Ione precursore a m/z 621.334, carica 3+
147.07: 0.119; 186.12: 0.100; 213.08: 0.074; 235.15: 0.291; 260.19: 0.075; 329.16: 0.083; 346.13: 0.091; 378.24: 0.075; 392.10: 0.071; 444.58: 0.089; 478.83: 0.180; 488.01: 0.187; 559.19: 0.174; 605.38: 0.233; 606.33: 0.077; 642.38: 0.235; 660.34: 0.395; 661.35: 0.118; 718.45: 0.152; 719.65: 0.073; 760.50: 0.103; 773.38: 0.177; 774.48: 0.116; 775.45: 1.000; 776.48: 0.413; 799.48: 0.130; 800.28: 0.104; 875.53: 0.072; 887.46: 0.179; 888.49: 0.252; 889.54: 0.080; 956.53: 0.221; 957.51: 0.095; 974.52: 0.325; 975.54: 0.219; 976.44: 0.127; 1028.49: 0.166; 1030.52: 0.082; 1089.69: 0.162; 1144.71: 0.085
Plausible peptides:
1) RTTEATLNSLGISEELK: very high
Formula: C78H136N22O30 | Intensity explained: 74% | Backbone bonds with an ion: 10 of 16 | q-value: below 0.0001 | From protein: Tyrosine-protein kinase receptor UFO (AXL, P30530) | Position in protein: 507-523 | Residues whose order the peaks leave open: R1-A5, S13-E15
Interpreted peaks:
y1 +K 147.07
y2 +L 260.19
y5 +SEE 605.38
y6 +I 718.45
y7 +G 775.45
y8 +L 888.49
y10 +NS 1089.69
b5 559.19
b6 +T 660.34
b7 +L 773.38
b8 +N 887.46
b9 +S 974.52
b9(2+) 488.01
b11 +LG 1144.71
b6-H2O 642.38
b7-H2O(2+) 378.24
b9-H2O 956.53
b9-H2O(2+) 478.83
b8(2+) or y8(2+) 444.58
y5 isotope 606.33
b6 isotope 661.35
y6 isotope 719.65
y7 isotope 776.48
y8 isotope 889.54
b9-H2O isotope 957.51

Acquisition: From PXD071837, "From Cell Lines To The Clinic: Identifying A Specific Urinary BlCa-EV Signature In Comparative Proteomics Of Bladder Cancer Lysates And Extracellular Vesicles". Organism of origin: Homo sapiens. Digestion protease: trypsin. Acquired on Orbitrap Eclipse with HCD. Fragment m/z values are accurate only to about 0.5.